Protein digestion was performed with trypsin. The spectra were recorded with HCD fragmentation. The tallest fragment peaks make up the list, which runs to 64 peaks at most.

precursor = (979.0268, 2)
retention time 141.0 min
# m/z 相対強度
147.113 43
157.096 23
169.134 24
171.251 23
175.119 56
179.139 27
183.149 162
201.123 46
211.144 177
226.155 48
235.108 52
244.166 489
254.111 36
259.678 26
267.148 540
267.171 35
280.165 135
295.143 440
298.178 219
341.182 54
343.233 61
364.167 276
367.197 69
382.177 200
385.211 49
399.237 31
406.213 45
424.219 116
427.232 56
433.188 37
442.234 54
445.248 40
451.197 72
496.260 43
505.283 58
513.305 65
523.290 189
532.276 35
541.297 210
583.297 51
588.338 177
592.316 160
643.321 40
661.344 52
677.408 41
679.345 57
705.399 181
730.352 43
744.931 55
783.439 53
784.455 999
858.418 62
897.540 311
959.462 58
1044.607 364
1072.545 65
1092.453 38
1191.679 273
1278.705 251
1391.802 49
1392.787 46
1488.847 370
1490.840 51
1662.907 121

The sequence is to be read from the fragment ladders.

The precursor ion (m/z 979.0268, charge 2+) has a neutral mass of 1956.039 Da.

Stepping through the y ions from the C-terminus, beginning from water plus a proton (19.018):
y1 147.113: +128.095 = K
y2 244.166: +97.053 = P
y3 343.233: +99.067 = V
y ion 588.338: +245.105 = residues left unassigned
y ion 784.455: +196.117 = tentatively P + V, order unknown
y ion 897.540: +113.085 = L/I
y ion 1044.607: +147.067 = F
y ion 1191.679: +147.072 = F
y ion 1278.705: +87.026 = S
y ion 1391.802: +113.097 = L/I
y ion 1488.847: +97.045 = P
y ion 1662.907: +174.060 = a mass that would fit S + S
Difference between MH+ and the last y ion: 294.14 = a mass that would fit F + F

b series from the N-terminal end, starting value H+ (1.007):
b2 295.143: +294.136 = a mass that would fit F + F
b3 382.177: +87.034 = S
b ion 679.345: +297.168 = residues left unassigned

Between the cleavages of b 382.177 and y 1488.847, by the precursor mass: 87.03 = S

Reading, N- to C-terminus: [294.136]SSPLSFFL[196.117][245.105]VPK (unresolved stretches are given as masses). Any L could be I.

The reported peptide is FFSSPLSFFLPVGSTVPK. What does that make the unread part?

FF weighs 294.137, for the gap of 294.136.
PV weighs 196.121, for the gap of 196.117.
GST weighs 245.101, for the gap of 245.105.
Calculated mass 1956.040 Da; observed 1956.039 Da.

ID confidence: 99%
Fragment ions:
ion	m/z
y1	147.11
int(VG)	157.10
int(PL-CO)	183.15
int(LS)	201.12
int(PL)	211.14
y2-H2O	226.16
int(FS)	235.11
y2	244.17
a2	267.15
int(SPL-H2O)	280.17
b2	295.14
int(SPL)	298.18
int(PVGS)	341.18
y3	343.23
b3-H2O	364.17
b3	382.18
int(SSPL)	385.21
b4-H2O	451.20
int(FFLP)	505.28
y5-H2O	513.31
int(PVGSTV)	541.30
y6	588.34
int(PLSFF)	592.32
b6	679.35
int(PLSFFL)	705.40
y14^2	744.93
y8	784.46
y9	897.54
y10	1044.61
y11	1191.68
y12	1278.71
y13	1391.80
y14	1488.85
y16	1662.91